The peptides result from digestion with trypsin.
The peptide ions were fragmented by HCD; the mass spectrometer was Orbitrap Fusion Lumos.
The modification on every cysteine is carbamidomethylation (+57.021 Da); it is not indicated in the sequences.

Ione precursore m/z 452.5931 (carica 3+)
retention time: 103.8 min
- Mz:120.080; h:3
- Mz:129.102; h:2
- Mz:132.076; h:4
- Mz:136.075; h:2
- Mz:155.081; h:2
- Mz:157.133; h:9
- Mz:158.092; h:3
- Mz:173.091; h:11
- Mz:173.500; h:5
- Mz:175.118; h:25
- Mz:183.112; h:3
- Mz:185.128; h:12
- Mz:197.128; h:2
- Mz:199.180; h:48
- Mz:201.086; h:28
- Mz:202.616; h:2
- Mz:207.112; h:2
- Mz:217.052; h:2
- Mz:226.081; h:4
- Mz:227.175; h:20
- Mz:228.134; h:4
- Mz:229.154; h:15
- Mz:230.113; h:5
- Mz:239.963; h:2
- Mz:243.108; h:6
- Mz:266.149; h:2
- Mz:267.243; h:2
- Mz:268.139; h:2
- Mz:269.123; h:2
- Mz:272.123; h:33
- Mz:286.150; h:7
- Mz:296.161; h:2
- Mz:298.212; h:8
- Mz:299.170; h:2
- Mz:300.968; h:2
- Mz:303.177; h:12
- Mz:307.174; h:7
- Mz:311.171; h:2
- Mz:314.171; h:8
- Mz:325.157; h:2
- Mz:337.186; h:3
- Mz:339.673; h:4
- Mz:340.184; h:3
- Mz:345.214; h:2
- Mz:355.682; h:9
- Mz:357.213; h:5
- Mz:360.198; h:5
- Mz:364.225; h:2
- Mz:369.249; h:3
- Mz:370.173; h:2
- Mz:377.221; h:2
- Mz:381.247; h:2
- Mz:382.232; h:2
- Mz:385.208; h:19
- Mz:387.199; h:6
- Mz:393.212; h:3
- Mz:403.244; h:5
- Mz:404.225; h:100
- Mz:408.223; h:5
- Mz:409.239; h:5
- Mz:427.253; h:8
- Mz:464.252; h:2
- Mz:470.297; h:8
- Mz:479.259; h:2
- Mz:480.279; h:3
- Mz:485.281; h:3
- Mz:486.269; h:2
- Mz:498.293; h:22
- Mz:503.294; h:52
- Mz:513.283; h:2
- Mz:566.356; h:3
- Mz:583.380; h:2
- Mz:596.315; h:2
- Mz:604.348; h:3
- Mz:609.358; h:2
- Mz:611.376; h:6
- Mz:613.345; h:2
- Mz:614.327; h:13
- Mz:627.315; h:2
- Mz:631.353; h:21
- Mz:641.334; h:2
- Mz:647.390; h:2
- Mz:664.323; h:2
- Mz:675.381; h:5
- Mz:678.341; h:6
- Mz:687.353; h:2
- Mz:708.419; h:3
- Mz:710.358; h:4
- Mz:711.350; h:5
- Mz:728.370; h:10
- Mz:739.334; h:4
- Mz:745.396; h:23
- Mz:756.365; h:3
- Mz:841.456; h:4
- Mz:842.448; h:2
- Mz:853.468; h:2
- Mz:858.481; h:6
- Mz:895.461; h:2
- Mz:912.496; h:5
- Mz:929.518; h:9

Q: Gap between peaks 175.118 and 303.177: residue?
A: The difference is 128.059, which corresponds to glutamine (Q), residue mass 128.059.

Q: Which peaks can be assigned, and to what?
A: 175.118 y1 +R, 303.177 y2 +Q, 404.225 y3 +T, 202.616 y3++, 503.294 y4 +V, 631.353 y5 +Q, 745.396 y6 +N, 858.481 y7 +L, 929.518 y8 +A, 227.175 b2 +LL, 298.212 b3 +A, 427.253 b4 +E, 498.293 b5 +A, 611.376 b6 +L, 853.468 b8 +NQ, 158.092 y1-NH3, 286.150 y2-NH3, 387.199 y3-NH3, 485.281 y4-H2O, 486.269 y4-NH3, 613.345 y5-H2O, 614.327 y5-NH3, 307.174 y5-H2O++, 728.370 y6-NH3, 841.456 y7-NH3, 912.496 y8-NH3, 409.239 b4-H2O, 480.279 b5-H2O, 199.180 a2, 470.297 a5, 583.380 a6, 157.133 int LA-CO, 173.091 int AE-CO, 185.128 int LA, 201.086 int AE, 228.134 int LN, 230.113 int TQ, 243.108 int NQ, 272.123 int AEA, 296.161 int LAE-H2O, 299.170 int ALN, 314.171 int LAE, 385.208 int LAEA

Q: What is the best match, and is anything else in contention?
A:
1. LLAEALNQVTQR, 99%

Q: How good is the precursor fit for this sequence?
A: Compared with the calculated m/z (452.5929), the error amounts to +0.4 ppm.

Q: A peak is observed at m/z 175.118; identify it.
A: The ion at m/z 175.118 is y1, corresponding to the last residue (R), charge 1+.

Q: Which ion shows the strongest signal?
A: m/z 404.225 = y3; the last 3 residues (TQR), charge 1+.

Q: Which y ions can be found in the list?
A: y1, y2, y3, y4, y5, y6, y7 and y8.